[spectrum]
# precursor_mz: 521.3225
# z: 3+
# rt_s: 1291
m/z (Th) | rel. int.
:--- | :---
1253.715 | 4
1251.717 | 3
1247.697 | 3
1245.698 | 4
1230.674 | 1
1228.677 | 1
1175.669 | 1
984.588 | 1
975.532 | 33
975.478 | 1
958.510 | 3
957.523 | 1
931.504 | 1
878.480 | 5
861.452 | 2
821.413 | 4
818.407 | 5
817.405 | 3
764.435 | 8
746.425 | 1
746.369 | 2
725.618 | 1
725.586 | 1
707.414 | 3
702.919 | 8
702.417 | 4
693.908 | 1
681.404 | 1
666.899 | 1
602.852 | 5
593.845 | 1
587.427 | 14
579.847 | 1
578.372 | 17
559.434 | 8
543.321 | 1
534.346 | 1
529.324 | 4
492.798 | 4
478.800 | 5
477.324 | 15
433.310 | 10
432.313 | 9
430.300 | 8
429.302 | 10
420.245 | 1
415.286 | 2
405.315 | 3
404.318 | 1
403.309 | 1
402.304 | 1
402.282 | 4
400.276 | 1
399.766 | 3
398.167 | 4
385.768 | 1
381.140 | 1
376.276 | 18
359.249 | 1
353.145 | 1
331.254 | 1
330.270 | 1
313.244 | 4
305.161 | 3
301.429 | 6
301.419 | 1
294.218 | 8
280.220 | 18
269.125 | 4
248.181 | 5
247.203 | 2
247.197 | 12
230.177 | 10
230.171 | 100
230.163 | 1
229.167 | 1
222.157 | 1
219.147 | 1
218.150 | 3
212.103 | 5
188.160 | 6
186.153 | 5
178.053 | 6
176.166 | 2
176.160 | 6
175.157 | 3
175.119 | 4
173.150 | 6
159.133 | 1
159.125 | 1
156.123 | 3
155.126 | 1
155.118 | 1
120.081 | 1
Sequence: [+229.1629]-K[+229.1629]PNGETTK[+229.1629] (confidence 99%)
Mods: a TMT 6/10/11-plex tag on the N-terminus, a TMT 6/10/11-plex tag on K1 and a TMT 6/10/11-plex tag on K8; Formula: C60[13C]12H123N14[15N]3O20; Monoisotopic mass: 1560.9444 Da; Share of listed intensity explained: 51%; Backbone bonds with an ion: 7 of 7; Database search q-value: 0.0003; Stretches of unproven order: none
Identified fragments: 230.163 = y2-18^2 | 230.171 = cleaved tag | 269.125 = internal-PNG | 294.218 = b1^2 | 359.249 = y1-17 | 376.276 = y1 | 398.167 = internal-PNGE | 399.766 = b3^2 | 477.324 = y2 | 492.798 = b5^2 | 543.321 = b6^2 | 559.434 = a1 | 578.372 = y3 | 587.427 = b1 | 593.845 = b7^2 | 707.414 = y4 | 746.425 = y5-18 | 764.435 = y5 | 861.452 = y6-17 | 878.480 = y6 | 957.523 = y7-18 | 958.510 = y7-17 | 975.532 = y7 | 984.588 = b5

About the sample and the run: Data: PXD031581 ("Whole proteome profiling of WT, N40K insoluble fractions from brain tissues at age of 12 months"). Taxon: Mus musculus. Cleaved with trypsin. The fragmentation method was HCD, and the measurements were made on Q Exactive HF.